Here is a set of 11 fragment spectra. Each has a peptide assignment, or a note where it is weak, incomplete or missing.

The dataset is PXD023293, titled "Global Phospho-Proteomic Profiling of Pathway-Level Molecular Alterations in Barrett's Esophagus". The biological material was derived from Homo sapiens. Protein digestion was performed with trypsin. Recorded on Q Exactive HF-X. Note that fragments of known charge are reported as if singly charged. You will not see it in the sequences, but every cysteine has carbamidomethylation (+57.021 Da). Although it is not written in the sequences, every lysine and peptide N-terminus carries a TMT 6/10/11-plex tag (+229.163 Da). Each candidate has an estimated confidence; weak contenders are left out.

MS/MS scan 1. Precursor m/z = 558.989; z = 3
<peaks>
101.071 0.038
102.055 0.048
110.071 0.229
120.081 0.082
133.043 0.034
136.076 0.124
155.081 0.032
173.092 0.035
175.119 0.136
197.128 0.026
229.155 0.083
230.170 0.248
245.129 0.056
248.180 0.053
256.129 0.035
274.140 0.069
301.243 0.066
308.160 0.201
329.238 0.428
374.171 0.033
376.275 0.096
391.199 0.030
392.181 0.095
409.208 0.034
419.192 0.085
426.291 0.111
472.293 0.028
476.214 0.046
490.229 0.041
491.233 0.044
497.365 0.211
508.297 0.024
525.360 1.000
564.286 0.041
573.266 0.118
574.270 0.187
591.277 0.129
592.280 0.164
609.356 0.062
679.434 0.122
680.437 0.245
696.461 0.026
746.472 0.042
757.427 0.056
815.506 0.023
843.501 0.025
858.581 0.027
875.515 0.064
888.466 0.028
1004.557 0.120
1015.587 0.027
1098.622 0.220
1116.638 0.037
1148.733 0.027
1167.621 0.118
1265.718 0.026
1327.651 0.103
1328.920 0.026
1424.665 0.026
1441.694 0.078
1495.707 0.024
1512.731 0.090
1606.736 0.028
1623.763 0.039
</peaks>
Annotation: nothing assigned
Peptide candidates: unassigned

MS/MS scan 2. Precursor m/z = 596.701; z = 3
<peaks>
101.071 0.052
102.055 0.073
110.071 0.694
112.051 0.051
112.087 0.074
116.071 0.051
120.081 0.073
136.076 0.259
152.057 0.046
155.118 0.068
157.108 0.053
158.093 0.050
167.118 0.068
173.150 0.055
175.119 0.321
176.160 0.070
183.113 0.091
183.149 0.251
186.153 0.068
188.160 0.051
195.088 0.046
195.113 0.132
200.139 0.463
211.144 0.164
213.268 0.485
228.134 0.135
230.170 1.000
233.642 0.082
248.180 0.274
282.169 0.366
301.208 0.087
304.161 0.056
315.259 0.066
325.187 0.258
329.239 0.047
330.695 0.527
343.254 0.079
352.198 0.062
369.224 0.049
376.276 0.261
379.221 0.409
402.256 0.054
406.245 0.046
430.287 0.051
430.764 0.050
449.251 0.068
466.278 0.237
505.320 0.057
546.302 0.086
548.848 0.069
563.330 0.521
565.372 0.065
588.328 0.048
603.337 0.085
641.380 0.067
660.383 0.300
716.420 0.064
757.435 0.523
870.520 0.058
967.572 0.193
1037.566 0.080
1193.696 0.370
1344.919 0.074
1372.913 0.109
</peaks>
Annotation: 175.119 (y1), 660.383 (y6), 330.695 (y6^2), 757.435 (y7), 379.221 (y7^2), 870.520 (y8), 967.572 (y9), 157.108 (y1-18), 158.093 (y1-17), 402.256 (b6-18^2), 112.087 (Imm-R-17), 230.170 (intact tag)
Peptide candidates: {"GRAPIPPLPMGLALR": "more likely than not"}

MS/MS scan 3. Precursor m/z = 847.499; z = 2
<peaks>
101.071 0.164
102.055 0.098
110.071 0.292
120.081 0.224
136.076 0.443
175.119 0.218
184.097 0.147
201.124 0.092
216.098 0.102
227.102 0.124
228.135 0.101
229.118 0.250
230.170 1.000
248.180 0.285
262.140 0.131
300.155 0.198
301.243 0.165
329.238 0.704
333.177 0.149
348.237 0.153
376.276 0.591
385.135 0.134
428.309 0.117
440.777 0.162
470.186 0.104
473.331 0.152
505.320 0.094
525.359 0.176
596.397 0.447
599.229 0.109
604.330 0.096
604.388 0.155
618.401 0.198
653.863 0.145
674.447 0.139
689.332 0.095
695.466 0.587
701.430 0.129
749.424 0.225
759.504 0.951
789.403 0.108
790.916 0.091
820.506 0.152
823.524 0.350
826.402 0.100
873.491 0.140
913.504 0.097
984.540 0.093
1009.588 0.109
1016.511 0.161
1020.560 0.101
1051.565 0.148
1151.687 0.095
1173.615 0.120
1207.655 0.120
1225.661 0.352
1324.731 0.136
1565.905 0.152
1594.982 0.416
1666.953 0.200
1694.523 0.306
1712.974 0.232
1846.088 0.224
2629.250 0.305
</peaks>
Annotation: nothing assigned
Peptide candidates: unassigned

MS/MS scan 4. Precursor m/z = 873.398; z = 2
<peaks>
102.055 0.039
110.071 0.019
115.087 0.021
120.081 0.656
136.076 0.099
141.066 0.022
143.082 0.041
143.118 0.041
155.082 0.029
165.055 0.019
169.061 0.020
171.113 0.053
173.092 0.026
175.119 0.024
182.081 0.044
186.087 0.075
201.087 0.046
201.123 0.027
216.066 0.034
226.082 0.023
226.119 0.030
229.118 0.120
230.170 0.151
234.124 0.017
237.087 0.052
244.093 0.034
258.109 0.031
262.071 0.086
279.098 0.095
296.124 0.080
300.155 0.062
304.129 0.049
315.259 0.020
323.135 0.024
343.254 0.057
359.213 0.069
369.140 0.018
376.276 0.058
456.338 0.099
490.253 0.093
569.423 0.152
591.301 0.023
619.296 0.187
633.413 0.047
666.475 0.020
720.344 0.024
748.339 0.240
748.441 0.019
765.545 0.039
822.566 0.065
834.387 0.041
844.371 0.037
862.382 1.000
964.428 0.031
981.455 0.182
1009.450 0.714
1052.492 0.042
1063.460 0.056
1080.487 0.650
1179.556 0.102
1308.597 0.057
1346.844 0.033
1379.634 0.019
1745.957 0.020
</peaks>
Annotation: nothing assigned
Peptide candidates: no confident match

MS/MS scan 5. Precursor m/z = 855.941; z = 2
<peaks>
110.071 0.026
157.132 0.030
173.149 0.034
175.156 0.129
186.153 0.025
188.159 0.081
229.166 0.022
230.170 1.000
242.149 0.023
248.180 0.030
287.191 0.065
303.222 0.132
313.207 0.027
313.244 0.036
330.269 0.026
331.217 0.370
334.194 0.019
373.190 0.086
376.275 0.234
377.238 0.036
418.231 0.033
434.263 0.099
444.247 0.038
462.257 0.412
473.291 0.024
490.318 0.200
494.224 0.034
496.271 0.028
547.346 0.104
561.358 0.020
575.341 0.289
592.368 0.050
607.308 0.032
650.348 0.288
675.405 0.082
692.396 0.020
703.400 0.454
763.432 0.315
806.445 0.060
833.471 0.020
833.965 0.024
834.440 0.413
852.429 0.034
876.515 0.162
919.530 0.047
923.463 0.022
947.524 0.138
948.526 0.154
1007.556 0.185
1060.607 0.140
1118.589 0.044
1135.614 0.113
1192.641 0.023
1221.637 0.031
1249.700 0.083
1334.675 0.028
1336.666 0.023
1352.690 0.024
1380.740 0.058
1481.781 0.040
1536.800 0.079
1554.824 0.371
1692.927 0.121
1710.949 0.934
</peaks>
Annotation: nothing assigned
Peptide candidates: unassigned

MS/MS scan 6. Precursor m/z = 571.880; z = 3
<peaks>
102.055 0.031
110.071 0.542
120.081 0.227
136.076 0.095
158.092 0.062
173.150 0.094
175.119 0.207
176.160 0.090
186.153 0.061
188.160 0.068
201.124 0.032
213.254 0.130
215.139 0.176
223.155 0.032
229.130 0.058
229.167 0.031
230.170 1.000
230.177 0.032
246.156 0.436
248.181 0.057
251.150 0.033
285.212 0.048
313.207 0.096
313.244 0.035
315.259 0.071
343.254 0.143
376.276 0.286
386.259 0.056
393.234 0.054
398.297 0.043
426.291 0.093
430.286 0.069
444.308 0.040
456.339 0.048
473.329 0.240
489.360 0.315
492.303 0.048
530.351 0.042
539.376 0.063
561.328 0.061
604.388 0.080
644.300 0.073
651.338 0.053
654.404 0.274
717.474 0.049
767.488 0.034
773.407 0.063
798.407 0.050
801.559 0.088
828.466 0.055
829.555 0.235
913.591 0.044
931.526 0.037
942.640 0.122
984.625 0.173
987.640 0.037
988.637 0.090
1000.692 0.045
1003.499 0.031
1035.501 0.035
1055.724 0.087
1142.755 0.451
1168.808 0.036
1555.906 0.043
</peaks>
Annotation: nothing assigned
Peptide candidates: no peptide assigned

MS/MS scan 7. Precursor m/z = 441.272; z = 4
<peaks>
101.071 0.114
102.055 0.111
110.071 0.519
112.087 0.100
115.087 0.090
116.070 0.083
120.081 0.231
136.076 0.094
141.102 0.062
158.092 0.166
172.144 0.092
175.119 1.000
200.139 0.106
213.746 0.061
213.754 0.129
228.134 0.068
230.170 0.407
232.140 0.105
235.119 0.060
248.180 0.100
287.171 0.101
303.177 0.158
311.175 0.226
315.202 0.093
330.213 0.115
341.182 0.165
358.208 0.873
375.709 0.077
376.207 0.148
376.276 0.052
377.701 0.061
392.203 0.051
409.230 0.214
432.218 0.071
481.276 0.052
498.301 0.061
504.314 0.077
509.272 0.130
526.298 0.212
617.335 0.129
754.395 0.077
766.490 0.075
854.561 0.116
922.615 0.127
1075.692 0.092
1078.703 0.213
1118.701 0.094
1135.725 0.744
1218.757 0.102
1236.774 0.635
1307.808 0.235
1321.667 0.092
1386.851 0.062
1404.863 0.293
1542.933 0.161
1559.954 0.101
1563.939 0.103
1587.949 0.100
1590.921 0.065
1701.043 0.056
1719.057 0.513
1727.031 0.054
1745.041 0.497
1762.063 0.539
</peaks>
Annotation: nothing assigned
Peptide candidates: unidentified

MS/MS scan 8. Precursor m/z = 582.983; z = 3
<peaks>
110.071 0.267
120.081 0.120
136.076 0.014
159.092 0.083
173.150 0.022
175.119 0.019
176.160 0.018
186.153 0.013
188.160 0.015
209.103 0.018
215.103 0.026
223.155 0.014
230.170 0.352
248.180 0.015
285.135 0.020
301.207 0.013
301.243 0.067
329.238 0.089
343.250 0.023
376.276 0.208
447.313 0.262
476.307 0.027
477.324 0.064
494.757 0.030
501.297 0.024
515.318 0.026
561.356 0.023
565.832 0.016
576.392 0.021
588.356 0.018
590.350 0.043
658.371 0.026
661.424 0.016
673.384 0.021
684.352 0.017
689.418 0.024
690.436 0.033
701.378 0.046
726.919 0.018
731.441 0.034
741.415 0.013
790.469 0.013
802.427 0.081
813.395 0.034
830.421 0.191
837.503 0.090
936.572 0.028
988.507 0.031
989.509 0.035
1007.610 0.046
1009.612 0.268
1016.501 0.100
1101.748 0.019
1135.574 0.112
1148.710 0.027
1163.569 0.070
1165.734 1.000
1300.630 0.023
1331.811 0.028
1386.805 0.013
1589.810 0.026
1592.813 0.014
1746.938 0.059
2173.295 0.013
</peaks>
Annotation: nothing assigned
Peptide candidates: no reliable match

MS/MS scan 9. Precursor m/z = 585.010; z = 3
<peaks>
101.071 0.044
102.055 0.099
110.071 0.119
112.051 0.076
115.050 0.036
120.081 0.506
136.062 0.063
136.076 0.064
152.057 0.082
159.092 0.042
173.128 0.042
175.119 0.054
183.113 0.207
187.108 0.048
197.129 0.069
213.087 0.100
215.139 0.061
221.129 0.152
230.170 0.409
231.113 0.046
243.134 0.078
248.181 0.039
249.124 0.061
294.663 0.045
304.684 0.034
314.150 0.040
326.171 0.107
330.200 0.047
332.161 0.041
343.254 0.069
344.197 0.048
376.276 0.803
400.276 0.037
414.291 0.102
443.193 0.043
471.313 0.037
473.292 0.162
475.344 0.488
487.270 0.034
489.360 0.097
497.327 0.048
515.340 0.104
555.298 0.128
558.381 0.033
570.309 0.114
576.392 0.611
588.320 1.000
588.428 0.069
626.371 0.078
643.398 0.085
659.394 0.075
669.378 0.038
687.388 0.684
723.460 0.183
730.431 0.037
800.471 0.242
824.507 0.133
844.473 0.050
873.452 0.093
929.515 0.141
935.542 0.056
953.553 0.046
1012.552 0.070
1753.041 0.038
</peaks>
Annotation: nothing assigned
Peptide candidates: not identified

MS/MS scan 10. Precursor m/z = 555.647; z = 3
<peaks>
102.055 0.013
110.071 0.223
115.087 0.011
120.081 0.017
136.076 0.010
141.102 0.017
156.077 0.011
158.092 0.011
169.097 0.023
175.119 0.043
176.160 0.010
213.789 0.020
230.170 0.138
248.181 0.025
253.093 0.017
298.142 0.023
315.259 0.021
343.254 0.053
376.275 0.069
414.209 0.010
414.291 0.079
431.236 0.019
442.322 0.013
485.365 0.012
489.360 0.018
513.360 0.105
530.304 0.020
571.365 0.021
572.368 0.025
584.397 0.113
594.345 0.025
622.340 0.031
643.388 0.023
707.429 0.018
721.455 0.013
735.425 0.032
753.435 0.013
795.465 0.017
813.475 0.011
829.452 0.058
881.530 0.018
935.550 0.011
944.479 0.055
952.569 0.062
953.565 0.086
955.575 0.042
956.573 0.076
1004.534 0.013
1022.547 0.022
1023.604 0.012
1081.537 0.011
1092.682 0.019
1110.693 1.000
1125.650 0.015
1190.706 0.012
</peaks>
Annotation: nothing assigned
Peptide candidates: none found

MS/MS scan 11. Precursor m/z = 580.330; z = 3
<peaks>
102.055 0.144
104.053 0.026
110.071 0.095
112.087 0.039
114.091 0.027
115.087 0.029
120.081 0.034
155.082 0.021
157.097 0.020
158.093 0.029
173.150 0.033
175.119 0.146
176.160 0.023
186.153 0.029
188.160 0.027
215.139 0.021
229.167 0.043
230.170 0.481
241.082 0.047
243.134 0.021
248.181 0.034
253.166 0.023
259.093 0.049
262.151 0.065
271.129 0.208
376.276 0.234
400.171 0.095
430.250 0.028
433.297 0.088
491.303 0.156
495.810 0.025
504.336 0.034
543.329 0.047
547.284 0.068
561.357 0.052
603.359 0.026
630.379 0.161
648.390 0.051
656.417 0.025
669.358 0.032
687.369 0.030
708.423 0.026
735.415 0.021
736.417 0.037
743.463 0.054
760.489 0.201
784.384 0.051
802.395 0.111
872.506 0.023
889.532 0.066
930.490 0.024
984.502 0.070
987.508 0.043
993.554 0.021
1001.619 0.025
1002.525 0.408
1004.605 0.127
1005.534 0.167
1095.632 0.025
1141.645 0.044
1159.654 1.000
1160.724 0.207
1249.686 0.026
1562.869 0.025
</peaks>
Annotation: nothing assigned
Peptide candidates: no reliable match